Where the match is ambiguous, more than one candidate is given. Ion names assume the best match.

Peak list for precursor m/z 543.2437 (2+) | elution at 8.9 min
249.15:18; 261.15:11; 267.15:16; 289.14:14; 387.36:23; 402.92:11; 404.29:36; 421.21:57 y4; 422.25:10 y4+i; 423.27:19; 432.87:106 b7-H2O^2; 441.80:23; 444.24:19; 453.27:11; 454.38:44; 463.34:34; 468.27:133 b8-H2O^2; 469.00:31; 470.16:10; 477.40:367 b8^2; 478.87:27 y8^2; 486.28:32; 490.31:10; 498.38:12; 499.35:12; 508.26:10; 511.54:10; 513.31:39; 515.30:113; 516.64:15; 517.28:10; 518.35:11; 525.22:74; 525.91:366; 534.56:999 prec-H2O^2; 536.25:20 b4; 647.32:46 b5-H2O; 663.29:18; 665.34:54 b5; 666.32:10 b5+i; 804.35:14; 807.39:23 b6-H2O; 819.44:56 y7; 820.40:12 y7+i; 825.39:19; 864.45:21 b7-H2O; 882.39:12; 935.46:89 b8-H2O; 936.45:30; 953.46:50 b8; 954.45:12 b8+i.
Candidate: EHRLEC[+57.0215]GAN
Match probability: 0.99
PTMs: carbamidomethylation on C6 | Calculated mass: 1084.4720 Da | Precursor error: +0.8 ppm | Intensity explained: 65% | Termini: one end was not made by the enzyme

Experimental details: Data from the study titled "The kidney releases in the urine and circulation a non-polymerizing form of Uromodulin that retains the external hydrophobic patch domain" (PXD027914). The sample was sourced from Homo sapiens. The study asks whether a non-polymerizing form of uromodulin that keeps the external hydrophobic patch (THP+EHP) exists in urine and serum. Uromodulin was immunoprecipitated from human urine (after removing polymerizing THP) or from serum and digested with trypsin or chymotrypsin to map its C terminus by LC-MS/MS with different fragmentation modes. The sample was digested using chymotrypsin. MS2 fragmentation method: CID. Fragment m/z values are accurate only to about 0.5.